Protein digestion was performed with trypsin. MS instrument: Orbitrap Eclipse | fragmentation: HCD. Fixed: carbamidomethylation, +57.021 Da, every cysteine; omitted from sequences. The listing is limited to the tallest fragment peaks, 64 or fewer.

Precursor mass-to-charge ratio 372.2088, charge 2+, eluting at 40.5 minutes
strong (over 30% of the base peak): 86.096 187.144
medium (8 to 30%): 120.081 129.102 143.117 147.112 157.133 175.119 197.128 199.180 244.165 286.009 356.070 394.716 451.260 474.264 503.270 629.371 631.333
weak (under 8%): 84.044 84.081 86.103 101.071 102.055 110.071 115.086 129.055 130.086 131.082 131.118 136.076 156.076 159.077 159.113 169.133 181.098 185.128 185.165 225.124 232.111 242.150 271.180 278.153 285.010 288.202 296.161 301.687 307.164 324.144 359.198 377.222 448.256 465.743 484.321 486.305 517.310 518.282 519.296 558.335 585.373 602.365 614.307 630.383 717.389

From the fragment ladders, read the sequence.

At charge 2+, a precursor m/z of 372.2088 gives a neutral mass of 742.403 Da.

The y ions, taken from the C-terminus, build up from water plus a proton (19.018):
y1 147.112: +128.094 = K
y2 278.153: +131.041 = M
y3 377.222: +99.069 = V
y4 448.256: +71.034 = A
y5 519.296: +71.040 = A
Gap from the last y ion to MH+: 224.11 = a stretch that the mass alone does not identify

b ladder from the N-terminus, baseline proton = 1.007:
b? 225.124: +224.117 = a stretch that the mass alone does not identify
b? 296.161: +71.037 = A

Result: {224.117}AAVMK, incomplete where a mass is shown.

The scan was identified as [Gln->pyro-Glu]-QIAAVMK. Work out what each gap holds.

224.117 Da is [Gln->pyro-Glu]-QI, whose residues add up to 224.116.
Its calculated mass is 742.405 Da, and the precursor gives 742.403.

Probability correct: 99%
Peak annotations: 84.044 [a1]; 84.081 [imm(K-NH3)]; 86.096 [imm(L/I)]; 101.071 [imm(Q)]; 129.102 [y1-H2O]; 130.086 [y1-NH3]; 147.112 [y1]; 197.128 [a2]; 225.124 [b2]; 242.150 [internal-AAV]; 278.153 [y2]; 296.161 [b3]; 377.222 [y3]; 448.256 [y4]; 519.296 [y5]